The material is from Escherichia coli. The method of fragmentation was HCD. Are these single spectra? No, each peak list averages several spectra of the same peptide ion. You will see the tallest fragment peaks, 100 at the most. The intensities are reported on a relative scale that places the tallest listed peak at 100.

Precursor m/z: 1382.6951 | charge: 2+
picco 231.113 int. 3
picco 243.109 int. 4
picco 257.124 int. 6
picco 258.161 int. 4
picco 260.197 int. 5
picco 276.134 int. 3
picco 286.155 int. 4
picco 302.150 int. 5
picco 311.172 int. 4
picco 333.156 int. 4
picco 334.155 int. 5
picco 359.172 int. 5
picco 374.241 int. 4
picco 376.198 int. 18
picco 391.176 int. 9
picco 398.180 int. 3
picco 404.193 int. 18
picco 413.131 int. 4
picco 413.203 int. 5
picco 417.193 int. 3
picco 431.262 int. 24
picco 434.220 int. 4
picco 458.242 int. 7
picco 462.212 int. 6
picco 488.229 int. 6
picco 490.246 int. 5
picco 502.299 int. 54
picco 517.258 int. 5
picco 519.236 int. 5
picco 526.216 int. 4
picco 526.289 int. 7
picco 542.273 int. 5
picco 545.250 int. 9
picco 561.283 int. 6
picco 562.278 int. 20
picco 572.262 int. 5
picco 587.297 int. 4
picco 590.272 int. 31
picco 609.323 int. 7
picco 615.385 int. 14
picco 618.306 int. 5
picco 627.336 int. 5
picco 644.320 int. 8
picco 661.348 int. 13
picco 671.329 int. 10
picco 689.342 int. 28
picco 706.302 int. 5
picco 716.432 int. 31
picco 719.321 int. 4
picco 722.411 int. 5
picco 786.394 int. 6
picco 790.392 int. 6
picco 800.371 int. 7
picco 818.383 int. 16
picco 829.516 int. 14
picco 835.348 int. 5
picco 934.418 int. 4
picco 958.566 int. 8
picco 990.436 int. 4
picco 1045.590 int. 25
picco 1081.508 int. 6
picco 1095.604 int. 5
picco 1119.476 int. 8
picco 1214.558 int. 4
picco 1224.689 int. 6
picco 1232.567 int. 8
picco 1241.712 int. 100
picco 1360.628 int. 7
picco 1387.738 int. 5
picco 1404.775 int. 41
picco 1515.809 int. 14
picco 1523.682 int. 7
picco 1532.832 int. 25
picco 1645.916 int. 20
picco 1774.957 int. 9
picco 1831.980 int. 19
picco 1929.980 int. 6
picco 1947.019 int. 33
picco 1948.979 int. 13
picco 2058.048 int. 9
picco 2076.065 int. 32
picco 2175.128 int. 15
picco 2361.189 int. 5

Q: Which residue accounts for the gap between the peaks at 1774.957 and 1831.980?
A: The spacing comes out at 57.023. That corresponds to glycine (G), residue mass 57.021.

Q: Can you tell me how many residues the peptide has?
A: It has 26 residues.

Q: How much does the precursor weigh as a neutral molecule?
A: The expression (m/z − 1.00728) × 2 evaluates to 2763.376 Da.

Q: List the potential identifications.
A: GAAGFWVEN[+0.9840]GEIQYPVSEITIAGNLK, probability 99%

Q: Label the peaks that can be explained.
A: 260.197 (y2); 374.241 (y3); 431.262 (y4); 502.299 (y5); 615.385 (y6); 716.432 (y7); 829.516 (y8); 958.566 (y9); 1045.590 (y10); 1241.712 (y12); 1404.775 (y13); 1532.832 (y14); 1645.916 (y15); 1774.957 (y16); 1831.980 (y17); 1947.019 (y18); 2076.065 (y19); 2175.128 (y20); 2361.189 (y21); 257.124 (b4); 404.193 (b5); 590.272 (b6); 689.342 (b7); 818.383 (b8); 990.436 (b10); 1119.476 (b11); 1232.567 (b12); 1360.628 (b13); 1523.682 (b14); 1224.689 (y12-NH3); 1387.738 (y13-NH3); 1515.809 (y14-NH3); 1929.980 (y18-NH3); 2058.048 (y19-H2O); 572.262 (b6-H2O); 671.329 (b7-H2O); 800.371 (b8-H2O); 1214.558 (b12-H2O); 376.198 (a5); 562.278 (a6); 661.348 (a7); 790.392 (a8); 243.109 (internal AGN); 258.161 (internal WV-CO); 276.134 (internal AGF); 286.155 (internal WV); 334.155 (internal FW); 391.176 (internal GFW); 413.203 (internal PVSE); 462.212 (internal AGFW); 490.246 (internal GFWV); 526.289 (internal PVSEI); 627.336 (internal PVSEIT)